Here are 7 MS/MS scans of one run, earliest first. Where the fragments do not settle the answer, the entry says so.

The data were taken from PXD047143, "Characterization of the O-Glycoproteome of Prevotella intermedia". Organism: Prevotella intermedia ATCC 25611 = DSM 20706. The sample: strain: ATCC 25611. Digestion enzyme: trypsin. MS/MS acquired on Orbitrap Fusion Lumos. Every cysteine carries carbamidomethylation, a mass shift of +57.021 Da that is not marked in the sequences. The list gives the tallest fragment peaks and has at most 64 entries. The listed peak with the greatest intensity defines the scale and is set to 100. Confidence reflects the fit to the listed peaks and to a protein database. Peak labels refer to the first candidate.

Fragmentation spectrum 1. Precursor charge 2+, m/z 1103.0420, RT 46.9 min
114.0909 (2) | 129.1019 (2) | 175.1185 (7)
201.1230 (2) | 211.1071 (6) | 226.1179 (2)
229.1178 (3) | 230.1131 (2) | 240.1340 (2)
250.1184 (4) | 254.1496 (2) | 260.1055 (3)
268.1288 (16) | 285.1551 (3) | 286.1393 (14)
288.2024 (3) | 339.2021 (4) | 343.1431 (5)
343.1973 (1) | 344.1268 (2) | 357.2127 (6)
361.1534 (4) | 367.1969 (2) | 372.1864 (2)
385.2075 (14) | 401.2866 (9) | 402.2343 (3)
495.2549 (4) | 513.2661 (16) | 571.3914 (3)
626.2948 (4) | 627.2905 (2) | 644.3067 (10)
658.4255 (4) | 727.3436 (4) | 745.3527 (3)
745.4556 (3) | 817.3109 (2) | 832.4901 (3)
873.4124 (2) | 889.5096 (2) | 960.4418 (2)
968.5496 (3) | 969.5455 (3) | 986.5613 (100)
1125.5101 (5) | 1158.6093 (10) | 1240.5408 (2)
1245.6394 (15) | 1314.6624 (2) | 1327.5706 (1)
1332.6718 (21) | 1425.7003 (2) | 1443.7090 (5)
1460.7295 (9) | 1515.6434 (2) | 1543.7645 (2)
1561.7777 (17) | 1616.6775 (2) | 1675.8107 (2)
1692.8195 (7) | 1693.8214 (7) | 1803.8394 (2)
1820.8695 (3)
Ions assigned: {"y1 +R": 175.1185, "y2 +I": 288.2024, "y3 +L": 401.2866, "y5 +GI": 571.3914, "y6 +S": 658.4255, "y7 +S": 745.4556, "y8 +S": 832.4901, "y9 +G": 889.5096, "y10 +P": 986.5613, "y12 +GD": 1158.6093, "y13 +S": 1245.6394, "y14 +S": 1332.6718, "y15 +Q": 1460.7295, "y16 +T": 1561.7777, "y17 +M": 1692.8195, "y18 +Q": 1820.8695, "b2 +(+42.01)-VS": 229.1178, "b3 +G": 286.1393, "b4 +V": 385.2075, "b5 +Q": 513.2661, "b6 +M": 644.3067, "b7 +T": 745.3527, "b8 +Q": 873.4124, "b9 +S": 960.4418, "y10-H2O": 968.5496, "y14-H2O": 1314.6624, "y15-NH3": 1443.7090, "y16-H2O": 1543.7645, "y18-NH3": 1803.8394, "b2-H2O": 211.1071, "b3-H2O": 268.1288, "b4-H2O": 367.1969, "b5-H2O": 495.2549, "b6-H2O": 626.2948, "b7-H2O": 727.3436, "b17-H2O": 1616.6775, "a1": 114.0909, "a2": 201.1230, "a4": 357.2127, "internal-TQ": 230.1131, "internal-QM": 260.1055, "internal-GVQ": 285.1551, "internal-QMT-H2O": 343.1431, "internal-QMT": 361.1534, "internal-SGVQ": 372.1864, "y10-H2O isotope": 969.5455, "y17 isotope": 1693.8214}
Peptide call: (+42.01)-VSGVQMTQSSGDPGSSSGILIR (70%); other (30%)

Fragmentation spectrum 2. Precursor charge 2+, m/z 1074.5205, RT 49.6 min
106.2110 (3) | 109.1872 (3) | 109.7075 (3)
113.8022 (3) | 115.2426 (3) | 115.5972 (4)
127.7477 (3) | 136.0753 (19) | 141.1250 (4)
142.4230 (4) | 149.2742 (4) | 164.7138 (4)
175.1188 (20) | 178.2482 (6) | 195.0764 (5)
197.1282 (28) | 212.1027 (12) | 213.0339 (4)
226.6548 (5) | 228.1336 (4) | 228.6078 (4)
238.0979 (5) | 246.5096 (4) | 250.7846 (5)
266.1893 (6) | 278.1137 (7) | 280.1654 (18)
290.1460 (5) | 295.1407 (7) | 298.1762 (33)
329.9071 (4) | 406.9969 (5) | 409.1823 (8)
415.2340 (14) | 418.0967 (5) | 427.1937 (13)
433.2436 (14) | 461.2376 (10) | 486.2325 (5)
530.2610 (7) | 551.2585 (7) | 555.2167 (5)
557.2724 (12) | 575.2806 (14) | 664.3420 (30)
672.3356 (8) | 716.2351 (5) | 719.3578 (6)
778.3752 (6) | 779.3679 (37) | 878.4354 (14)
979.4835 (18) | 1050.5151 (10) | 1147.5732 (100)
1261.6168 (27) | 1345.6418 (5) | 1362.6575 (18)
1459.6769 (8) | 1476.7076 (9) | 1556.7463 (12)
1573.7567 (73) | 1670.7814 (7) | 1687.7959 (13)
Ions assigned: {"y1 +R": 175.1188, "y2 +D": 290.1460, "y4 +NF": 551.2585, "y5 +L": 664.3420, "y6 +D": 779.3679, "y7 +V": 878.4354, "y8 +T": 979.4835, "y9 +A": 1050.5151, "y10 +P": 1147.5732, "y11 +N": 1261.6168, "y12 +T": 1362.6575, "y13 +N": 1476.7076, "y14 +P": 1573.7567, "y15 +N": 1687.7959, "b2 +(+26.02)-IG": 197.1282, "b3 +T": 298.1762, "b4 +Y": 461.2376, "b5 +N": 575.2806, "b6 +P": 672.3356, "y12-NH3": 1345.6418, "y13-NH3": 1459.6769, "y14-NH3": 1556.7463, "y14-H2O 2+": 778.3752, "y15-NH3": 1670.7814, "b3-H2O": 280.1654, "b5-H2O": 557.2724, "a4": 433.2436, "internal-NP": 212.1027, "internal-LN": 228.1336, "internal-YN": 278.1137, "internal-NPNT": 427.1937, "immonium Y": 136.0753}
Peptide call: (+26.02)-IGTYNPNTNPATVDLNFDR (80%); other (20%)

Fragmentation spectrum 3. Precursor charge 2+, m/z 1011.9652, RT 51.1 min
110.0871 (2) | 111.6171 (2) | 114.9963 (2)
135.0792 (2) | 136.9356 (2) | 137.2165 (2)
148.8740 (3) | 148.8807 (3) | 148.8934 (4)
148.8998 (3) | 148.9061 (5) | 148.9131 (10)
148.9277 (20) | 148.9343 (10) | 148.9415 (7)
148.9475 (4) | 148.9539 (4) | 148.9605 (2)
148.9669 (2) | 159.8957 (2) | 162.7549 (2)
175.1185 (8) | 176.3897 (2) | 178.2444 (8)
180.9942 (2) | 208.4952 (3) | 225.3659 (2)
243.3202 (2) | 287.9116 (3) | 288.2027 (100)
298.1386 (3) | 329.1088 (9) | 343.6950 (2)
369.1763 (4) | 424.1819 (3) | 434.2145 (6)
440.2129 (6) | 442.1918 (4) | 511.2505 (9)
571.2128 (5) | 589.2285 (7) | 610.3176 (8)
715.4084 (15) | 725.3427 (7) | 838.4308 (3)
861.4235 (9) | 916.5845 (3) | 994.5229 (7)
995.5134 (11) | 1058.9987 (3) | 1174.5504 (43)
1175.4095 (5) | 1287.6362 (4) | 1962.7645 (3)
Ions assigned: {"y1 +R": 175.1185, "y3 +QM": 434.2145, "y7": 861.4235, "y10 +PTD": 1174.5504, "y11 +I": 1287.6362, "b3 +(+42.01)-GND": 329.1088, "b4 +L": 442.1918, "b5 +M(+15.99)": 589.2285, "b4-H2O": 424.1819, "b5-H2O": 571.2128}
Peptide call: (+42.01)-GNDLM(+15.99)FIPTDAQIDQMR (85%); other (15%)
Calculated monoisotopic mass: 2021.9187 Da | Order not shown by the fragments: G1-D3, P8-D10, A11-D14, Q15-M16

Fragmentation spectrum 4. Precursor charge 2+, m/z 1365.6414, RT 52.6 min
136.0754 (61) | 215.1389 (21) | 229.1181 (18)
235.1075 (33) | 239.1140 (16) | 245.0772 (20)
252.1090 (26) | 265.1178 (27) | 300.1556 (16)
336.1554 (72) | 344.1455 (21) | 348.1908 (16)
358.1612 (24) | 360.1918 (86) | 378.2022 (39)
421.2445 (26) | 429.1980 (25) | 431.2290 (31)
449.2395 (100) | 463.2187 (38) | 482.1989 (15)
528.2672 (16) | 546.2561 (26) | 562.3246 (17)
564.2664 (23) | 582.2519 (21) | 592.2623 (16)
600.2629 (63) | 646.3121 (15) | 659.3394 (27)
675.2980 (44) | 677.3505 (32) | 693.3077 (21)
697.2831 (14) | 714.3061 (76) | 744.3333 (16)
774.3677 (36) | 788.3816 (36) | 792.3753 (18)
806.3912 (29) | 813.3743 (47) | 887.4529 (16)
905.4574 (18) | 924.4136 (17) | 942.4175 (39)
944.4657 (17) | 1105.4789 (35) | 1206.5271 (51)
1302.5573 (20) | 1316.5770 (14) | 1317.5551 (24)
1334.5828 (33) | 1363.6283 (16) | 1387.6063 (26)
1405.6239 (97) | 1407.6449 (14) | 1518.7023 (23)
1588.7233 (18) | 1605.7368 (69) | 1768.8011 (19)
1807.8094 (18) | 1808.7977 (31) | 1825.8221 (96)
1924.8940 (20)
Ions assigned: {"y5": 600.2629, "y6 +N": 714.3061, "y7 +V": 813.3743, "y8 +E": 942.4175, "y9 +Y": 1105.4789, "y10 +T": 1206.5271, "y11 +Q": 1334.5828, "y12 +A": 1405.6239, "y13 +I": 1518.7023, "y14 +S": 1605.7368, "y15 +Y": 1768.8011, "y16 +G": 1825.8221, "y17 +V": 1924.8940, "b2 +LT": 215.1389, "b3 +Y": 378.2022, "b4 +A": 449.2395, "b5 +L": 562.3246, "b6 +D": 677.3505, "b7 +E": 806.3912, "b8 +V": 905.4574, "y3-H2O": 344.1455, "y5-H2O": 582.2519, "y6-NH3": 697.2831, "y8-H2O": 924.4136, "y11-H2O": 1316.5770, "y11-NH3": 1317.5551, "y12-H2O": 1387.6063, "y14-NH3": 1588.7233, "y16-H2O": 1807.8094, "y16-NH3": 1808.7977, "b3-H2O": 360.1918, "b4-H2O": 431.2290, "b6-H2O": 659.3394, "b7-H2O": 788.3816, "b8-H2O": 887.4529, "b9-H2O": 944.4657, "a4": 421.2445, "internal-LD": 229.1181, "internal-YA": 235.1075, "internal-HT": 239.1140, "internal-DE": 245.0772, "internal-NH": 252.1090, "internal-TY": 265.1178, "internal-ALD": 300.1556, "internal-TYA": 336.1554, "internal-YAL": 348.1908, "internal-LDE": 358.1612, "internal-ALDE": 429.1980, "internal-YALD": 463.2187, "immonium Y": 136.0754}
Peptide call: LTYALDEVGYSIAQTYEVNHTE(+14.02)EA (45%); LTYALDEVGYSIAQTYEVNHTEE(+14.02)A (45%)

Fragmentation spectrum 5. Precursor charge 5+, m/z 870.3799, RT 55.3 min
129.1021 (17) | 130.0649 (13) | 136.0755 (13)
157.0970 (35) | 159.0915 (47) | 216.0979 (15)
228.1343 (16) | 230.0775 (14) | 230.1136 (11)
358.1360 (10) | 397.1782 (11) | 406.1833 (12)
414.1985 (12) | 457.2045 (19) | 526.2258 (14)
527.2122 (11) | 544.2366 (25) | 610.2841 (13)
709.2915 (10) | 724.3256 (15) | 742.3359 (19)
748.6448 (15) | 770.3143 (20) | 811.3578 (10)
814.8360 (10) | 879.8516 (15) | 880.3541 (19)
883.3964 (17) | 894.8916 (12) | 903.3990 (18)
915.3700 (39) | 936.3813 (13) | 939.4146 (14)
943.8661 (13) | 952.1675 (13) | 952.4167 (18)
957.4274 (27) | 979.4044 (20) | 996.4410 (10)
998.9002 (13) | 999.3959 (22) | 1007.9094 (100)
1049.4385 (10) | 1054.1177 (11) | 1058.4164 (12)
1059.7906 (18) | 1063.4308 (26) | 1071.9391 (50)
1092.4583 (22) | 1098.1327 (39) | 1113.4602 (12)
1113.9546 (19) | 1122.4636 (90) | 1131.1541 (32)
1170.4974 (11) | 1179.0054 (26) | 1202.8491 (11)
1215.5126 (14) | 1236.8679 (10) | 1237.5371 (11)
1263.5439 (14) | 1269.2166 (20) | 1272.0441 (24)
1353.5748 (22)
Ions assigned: -
Peptide call: no confident match

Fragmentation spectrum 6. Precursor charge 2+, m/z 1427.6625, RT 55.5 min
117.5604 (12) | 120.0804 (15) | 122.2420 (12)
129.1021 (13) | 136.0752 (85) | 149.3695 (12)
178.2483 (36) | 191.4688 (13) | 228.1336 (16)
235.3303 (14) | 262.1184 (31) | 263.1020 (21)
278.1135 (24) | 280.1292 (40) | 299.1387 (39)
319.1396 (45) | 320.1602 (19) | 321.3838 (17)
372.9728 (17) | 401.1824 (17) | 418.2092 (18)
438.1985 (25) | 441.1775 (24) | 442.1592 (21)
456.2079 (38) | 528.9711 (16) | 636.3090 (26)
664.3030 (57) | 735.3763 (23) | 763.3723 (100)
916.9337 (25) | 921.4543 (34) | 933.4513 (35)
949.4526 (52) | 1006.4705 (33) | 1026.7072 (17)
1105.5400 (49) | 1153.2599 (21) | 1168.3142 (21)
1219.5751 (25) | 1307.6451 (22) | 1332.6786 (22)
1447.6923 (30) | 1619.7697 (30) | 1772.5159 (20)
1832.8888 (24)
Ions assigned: {"y2 +NF": 280.1292, "b4": 456.2079, "b6 +AH": 664.3030, "b7 +V": 763.3723, "b8 +W": 949.4526, "b9 +G": 1006.4705, "b10 +V": 1105.5400, "b11 +N": 1219.5751, "b12 +L": 1332.6786, "b13 +D": 1447.6923, "y2-H2O": 262.1184, "y2-NH3": 263.1020, "b4-H2O": 438.1985, "a6": 636.3090, "a7": 735.3763, "a8": 921.4543, "internal-NL": 228.1336, "internal-YN": 278.1135, "internal-NFG": 319.1396, "internal-GVY": 320.1602, "internal-VNFG": 418.2092, "internal-YYN": 441.1775, "immonium F": 120.0804, "immonium Y": 136.0752}
Peptide call: (+26.02)-ADKDAHVWGVNLDGNNVNFGVYYNF (40%); other (60%)

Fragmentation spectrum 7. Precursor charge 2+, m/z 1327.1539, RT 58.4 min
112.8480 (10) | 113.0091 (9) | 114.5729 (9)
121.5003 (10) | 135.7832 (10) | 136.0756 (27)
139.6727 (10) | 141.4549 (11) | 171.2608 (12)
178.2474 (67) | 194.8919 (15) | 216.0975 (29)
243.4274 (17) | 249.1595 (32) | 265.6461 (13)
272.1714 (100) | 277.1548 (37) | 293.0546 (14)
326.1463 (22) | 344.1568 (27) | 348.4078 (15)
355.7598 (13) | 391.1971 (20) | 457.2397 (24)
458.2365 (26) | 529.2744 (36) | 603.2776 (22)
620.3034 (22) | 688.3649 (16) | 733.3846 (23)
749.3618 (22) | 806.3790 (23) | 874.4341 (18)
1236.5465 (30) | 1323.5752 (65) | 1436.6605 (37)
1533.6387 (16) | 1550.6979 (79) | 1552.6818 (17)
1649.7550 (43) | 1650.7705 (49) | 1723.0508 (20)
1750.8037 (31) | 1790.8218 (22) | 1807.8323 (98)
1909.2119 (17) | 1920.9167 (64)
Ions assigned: {"y2 +PR": 272.1714, "y4 +GE": 458.2365, "y5 +A": 529.2744, "y7 +GY": 749.3618, "y8 +G": 806.3790, "y11 +N(-17.03)WF": 1236.5465, "y12 +S": 1323.5752, "y13 +L": 1436.6605, "y14 +N": 1550.6979, "y15 +V": 1649.7550, "y16 +T": 1750.8037, "y17 +G": 1807.8323, "y18 +L": 1920.9167, "b2 +YI": 277.1548, "b3 +N": 391.1971, "b5 +TQ": 620.3034, "b6 +L": 733.3846, "y17-NH3": 1790.8218, "b5-NH3": 603.2776, "a2": 249.1595, "internal-NT": 216.0975, "internal-NTQ-H2O": 326.1463, "internal-NTQ": 344.1568, "internal-INTQ": 457.2397, "immonium Y": 136.0756, "y15 isotope": 1650.7705}
Peptide call: YINTQLLGTVNLSN(-17.03)WFGGYAGEPR (70%); other (30%)